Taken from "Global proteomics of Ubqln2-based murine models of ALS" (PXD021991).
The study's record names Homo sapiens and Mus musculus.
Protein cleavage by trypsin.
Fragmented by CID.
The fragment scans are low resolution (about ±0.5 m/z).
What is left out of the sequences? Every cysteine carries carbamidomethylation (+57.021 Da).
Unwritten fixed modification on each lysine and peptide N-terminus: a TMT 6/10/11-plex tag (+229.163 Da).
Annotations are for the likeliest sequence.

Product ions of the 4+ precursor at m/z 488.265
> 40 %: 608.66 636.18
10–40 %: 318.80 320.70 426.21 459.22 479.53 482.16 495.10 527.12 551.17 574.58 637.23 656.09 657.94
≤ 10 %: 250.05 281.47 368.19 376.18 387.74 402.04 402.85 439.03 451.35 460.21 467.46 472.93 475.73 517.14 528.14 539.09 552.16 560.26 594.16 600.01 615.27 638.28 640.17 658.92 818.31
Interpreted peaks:
m/z 608.66: b8 2+
m/z 636.18: y5
m/z 574.58: y10 2+
m/z 318.80: y5 2+
m/z 657.94: b9 2+
m/z 495.10: b6 2+
m/z 656.09: y11 2+
m/z 527.12: b2
m/z 426.21: y3
m/z 482.16: y8 2+
m/z 637.23: y5 isotope
m/z 320.70: b3 2+
m/z 551.17: b7 2+
m/z 459.22: b5 2+
m/z 539.09: y4
m/z 640.17: b3
m/z 528.14: b2 isotope
m/z 402.04: b4 2+
m/z 517.14: y9 2+
m/z 368.19: y6 2+
Interpretation: CHLYNALNVPLHNR (secure, 99%)
PTMs: only the fixed ones
Elemental formula: C83[13C]4H137N26[15N]O22S
Monoisotopic mass: 1949.0257 Da
Bond coverage: 10 of 13
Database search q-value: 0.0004
Protein: Protein phosphatase 1 regulatory subunit 21 (Ppp1r21, Q3TDD9)
Species: Mus musculus